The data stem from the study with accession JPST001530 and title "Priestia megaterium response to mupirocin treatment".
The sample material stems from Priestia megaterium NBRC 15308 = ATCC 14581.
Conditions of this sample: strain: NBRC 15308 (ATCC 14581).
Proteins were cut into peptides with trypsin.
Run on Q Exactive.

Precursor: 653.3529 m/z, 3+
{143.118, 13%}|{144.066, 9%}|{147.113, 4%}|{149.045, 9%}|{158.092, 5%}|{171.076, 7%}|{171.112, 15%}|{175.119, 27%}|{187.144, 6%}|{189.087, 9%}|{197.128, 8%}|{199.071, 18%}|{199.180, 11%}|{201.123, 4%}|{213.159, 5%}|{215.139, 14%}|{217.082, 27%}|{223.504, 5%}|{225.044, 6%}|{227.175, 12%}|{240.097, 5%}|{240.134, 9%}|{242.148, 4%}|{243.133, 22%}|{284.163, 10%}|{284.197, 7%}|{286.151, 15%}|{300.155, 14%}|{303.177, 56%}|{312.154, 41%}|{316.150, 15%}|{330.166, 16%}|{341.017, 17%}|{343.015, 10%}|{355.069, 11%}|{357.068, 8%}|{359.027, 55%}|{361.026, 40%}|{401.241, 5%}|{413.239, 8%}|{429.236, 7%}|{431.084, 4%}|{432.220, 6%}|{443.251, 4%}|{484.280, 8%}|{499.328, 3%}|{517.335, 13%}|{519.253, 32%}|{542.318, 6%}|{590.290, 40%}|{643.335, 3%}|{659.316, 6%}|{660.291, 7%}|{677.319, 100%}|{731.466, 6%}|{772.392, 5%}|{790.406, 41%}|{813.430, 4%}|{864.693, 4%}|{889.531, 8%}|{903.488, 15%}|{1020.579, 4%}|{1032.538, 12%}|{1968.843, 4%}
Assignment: DTLLEALGIEIISASEQR
Confidence in the match: 0.99
Formula: C84H144N22O31
Monoisotopic mass: 1957.0368 Da
Error: +0.0 ppm
Backbone bonds with an ion: 14 of 17
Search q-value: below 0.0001
Protein: Thioesterase domain-containing protein (BG04_1945, A0A0B6ANW4)
Organism: Priestia megaterium
Peak labels: 143.118: internal LG-CO | 158.092: y1-NH3 | 171.112: internal LG | 175.119: y1 | 187.144: internal TL-CO | 189.087: a2 | 197.128: internal TL-H2O | 199.071: b2-H2O | 199.180: internal LL-CO | 201.123: internal IS | 215.139: internal TL | 217.082: b2 | 227.175: internal LL | 242.148: internal ALG | 243.133: internal LE | 284.197: internal LGI | 286.151: y2-NH3 | 300.155: internal GIE | 303.177: y2 | 312.154: b3-H2O | 330.166: b3 | 413.239: internal LGIE | 432.220: y3 | 443.251: b4 | 519.253: y4 | 590.290: y5 | 643.335: b6 | 659.316: y6-H2O | 660.291: y6-NH3 | 677.319: y6 | 772.392: y7-H2O | 790.406: y7 | 813.430: b8 | 903.488: y8 | 1032.538: y9